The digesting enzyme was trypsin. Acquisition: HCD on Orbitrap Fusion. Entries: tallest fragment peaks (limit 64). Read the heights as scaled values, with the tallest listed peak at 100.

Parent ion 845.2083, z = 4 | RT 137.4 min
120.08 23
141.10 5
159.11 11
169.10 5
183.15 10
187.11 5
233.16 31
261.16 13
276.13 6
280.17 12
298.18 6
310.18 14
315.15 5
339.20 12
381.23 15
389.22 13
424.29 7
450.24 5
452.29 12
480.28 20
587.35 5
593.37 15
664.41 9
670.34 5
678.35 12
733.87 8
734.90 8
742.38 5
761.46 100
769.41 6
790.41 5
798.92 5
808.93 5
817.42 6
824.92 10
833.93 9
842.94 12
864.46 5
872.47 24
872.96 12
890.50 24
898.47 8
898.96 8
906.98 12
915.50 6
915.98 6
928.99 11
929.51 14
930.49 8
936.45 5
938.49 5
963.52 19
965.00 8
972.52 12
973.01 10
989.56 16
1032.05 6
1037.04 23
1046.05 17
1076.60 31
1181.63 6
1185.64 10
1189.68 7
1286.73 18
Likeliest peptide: IFQWQNIHLAGGLHQLSFPLSVEPALGIYK via the M+1 peak
Conf.: 75%
Close rivals: IFQWQN[+0.9840]IHLAGGLHQLSFPLSVEPALGIYK, 10%; something else, 15%
Precursor neutral mass: 3376.804 Da (M+1 peak)
Peak assignments, taking the likeliest candidate:
m/z 310.18: y2
m/z 480.28: y4
m/z 593.37: y5
m/z 664.41: y6
m/z 761.46: y7
m/z 381.23: y7++
m/z 890.50: y8
m/z 989.56: y9
m/z 1076.60: y10
m/z 1189.68: y11
m/z 1286.73: y12
m/z 261.16: b2
m/z 389.22: b3
m/z 930.49: b7
m/z 872.47: b15++
m/z 928.99: b16++
m/z 972.52: b17++
m/z 1046.05: b18++
m/z 963.52: b17-H2O++
m/z 1037.04: b18-H2O++
m/z 1185.64: b21-H2O++
m/z 233.16: a2
m/z 141.10: internal PA-CO
m/z 159.11: internal SV-CO
m/z 169.10: internal PA
m/z 187.11: internal SV
m/z 276.13: internal FQ
m/z 280.17: internal PLS-H2O
m/z 298.18: internal PLS
m/z 315.15: internal QW
m/z 339.20: internal PALG
m/z 452.29: internal PALGI
m/z 120.08: imm. F